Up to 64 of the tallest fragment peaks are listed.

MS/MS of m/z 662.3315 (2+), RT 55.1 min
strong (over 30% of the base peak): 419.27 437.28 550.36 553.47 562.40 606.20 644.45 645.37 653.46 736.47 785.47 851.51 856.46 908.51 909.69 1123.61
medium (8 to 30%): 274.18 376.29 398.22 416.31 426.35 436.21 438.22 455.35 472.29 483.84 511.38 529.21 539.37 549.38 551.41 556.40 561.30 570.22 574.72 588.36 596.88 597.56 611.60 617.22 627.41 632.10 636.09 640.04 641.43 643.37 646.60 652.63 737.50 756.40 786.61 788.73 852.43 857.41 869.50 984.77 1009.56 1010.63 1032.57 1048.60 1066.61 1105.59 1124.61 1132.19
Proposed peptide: LSGGTGDADLYVR
Confidence: near certain
Runners-up: n/a
Modified residues: none; Chemical formula: C56H90N16O21; Monoisotopic mass: 1322.6466 Da; Mass error: +1.4 ppm; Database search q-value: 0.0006
Peak assignments:
- y2, 274.18
- b5-H2O, 398.22
- b5, 416.31
- y3-H2O, 419.27
- y7^2, 426.35
- y3, 437.28
- y3 13C, 438.22
- y4, 550.36
- y4 13C, 551.41
- y11^2, 562.40
- b7-H2O, 570.22
- b7, 588.36
- y12^2, 606.20
- b8-H2O, 641.43
- p-H2O^2, 653.46
- y6, 736.47
- y6 13C, 737.50
- b9-H2O, 756.40
- y7, 851.51
- y7 13C, 852.43
- b10-H2O, 869.50
- y8, 908.51
- y8 13C, 909.69
- y9, 1009.56
- y9 13C, 1010.63
- b11-H2O, 1032.57
- y10-H2O, 1048.60
- y10, 1066.61
- y11-H2O, 1105.59
- y11, 1123.61
- y11 13C, 1124.61

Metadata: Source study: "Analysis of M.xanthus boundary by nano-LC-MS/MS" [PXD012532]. This one is from Myxococcus xanthus DK 1622. The sample: strain: DK1622; material: colony cells from interaction zone; medium: CTT agar (1.5%); pairing: wild type with wild type (non-boundary); genotype: wild type. Proteins were subjected to digestion with trypsin. Instrument: LTQ Orbitrap Velos, CID. Fragment m/z values are accurate only to about 0.5.